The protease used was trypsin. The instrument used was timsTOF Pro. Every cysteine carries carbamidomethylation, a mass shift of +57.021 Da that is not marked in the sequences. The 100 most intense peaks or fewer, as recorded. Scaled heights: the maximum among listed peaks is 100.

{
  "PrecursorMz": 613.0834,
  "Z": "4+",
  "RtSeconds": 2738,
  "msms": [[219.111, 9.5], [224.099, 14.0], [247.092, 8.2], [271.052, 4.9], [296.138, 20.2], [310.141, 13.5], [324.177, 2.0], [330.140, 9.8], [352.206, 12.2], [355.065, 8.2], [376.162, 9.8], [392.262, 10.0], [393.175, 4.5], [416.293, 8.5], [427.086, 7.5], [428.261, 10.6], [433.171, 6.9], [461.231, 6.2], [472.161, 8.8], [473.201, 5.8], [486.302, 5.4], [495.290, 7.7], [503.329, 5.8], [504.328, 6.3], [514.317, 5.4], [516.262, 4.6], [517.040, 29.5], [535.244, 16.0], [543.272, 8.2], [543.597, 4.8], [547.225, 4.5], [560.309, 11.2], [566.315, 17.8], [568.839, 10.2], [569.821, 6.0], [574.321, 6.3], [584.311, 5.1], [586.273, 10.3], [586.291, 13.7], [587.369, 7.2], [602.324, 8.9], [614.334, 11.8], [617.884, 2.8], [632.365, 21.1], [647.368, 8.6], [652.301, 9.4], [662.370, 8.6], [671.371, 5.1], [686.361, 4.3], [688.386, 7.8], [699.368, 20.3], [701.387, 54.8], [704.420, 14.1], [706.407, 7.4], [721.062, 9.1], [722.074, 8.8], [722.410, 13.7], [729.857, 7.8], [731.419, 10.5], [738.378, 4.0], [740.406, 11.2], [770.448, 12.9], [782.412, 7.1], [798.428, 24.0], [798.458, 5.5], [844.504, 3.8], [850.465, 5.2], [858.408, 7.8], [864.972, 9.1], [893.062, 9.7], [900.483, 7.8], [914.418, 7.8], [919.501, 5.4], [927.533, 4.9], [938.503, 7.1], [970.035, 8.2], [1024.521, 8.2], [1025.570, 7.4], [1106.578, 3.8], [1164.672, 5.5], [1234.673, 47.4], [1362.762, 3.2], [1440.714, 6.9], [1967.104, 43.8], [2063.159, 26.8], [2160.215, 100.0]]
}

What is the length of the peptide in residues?
Peptide length = 22 residues.

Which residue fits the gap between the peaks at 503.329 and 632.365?
Gap 129.036: glutamate (E), residue mass 129.043.

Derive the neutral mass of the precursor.
From (m/z − 1.00728) × 4 we get 2448.304 Da.

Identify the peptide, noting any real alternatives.
GMTPPDYLLVKPLSSFAESLRK, very strong

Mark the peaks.
2160.215,y19
701.387,PDYLLV internal
1234.673,y11
2063.159,y18
632.365,y5
699.368,PPDYLL internal
722.410,y13-H2O++
352.206,y6++
560.309,y10-H2O++
731.419,y13++
416.293,y3
1024.521,y9
688.386,y18+++
900.483,b17-H2O++
473.201,PPDY internal
503.329,y4
486.302,y4-NH3
919.501,y8-H2O
850.465,y7
393.175,SSFA internal
844.504,y15++
1362.762,y12

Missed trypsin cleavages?
1; cleavage was missed after R21.

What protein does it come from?
non-specific protein-tyrosine kinase (CCNA_00163, A0A0H3C4L4), residues 507 to 528.

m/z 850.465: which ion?
Assignment for m/z 850.465: y7, i.e. the last 7 residues (FAESLRK), charge 1+.